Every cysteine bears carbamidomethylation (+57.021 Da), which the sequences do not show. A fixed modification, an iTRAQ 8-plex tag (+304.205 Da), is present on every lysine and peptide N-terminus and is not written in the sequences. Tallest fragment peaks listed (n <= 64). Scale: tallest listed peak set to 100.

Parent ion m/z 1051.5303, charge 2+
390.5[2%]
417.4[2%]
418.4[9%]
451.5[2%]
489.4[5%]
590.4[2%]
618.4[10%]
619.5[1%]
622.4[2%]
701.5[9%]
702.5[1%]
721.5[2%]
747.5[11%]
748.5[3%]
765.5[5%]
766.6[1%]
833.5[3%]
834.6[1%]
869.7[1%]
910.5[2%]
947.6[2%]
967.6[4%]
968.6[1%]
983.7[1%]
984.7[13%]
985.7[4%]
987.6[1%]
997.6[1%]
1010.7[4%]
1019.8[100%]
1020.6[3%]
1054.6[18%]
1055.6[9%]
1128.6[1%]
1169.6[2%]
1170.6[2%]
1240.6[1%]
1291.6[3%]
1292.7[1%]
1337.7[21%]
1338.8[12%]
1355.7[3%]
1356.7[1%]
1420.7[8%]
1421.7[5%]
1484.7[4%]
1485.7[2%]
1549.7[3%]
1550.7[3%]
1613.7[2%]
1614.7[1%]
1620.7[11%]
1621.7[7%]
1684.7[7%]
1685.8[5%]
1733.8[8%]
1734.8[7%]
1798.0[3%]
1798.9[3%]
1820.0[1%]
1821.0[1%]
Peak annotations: 418.4 b_1; 489.4 b_2; 590.4 a_3; 618.4 b_3; 619.5 b_3 isotope; 747.5 y_7 or b_4-H2O; 765.5 b_4; 766.6 b_4 isotope; 910.5 y_8; 967.6 y_9; 968.6 y_9 isotope; 1054.6 y_10; 1055.6 y_10 isotope; 1169.6 y_11; 1170.6 y_11 isotope; 1337.7 y_13; 1338.8 y_13 isotope; 1355.7 b_10; 1356.7 b_10 isotope; 1484.7 y_14; 1485.7 y_14 isotope; 1684.7 y_16; 1685.8 y_16 isotope
Sequences that fit:
#1 LAEM[+15.9949]PADSGYPAYLGAR [0.99]
Modifications: oxidation on M4
Chemical formula: C86[13C]7H144N23[15N]O29S
Calculated mass: 2101.0457 Da
Precursor mass error: +0.2 ppm
Bond coverage: 9 of 16
Protein match: V-type proton ATPase catalytic subunit A (Atp6v1a, A0A1W2Q641)
Residues: 411-427
Observed mass: 2101.046 Da
Residues the ladder does not order: P5-A6, P11-R17

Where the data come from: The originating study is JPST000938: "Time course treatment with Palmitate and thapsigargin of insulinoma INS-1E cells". Species sampled: Rattus rattus. Conditions of this sample: material: INS-1E insulinoma cells; strain: INS-1E. The digesting enzyme was trypsin. Which instrument and fragmentation? LTQ Orbitrap Velos and CID. Fragment masses are of low resolution, good to about 0.5 m/z.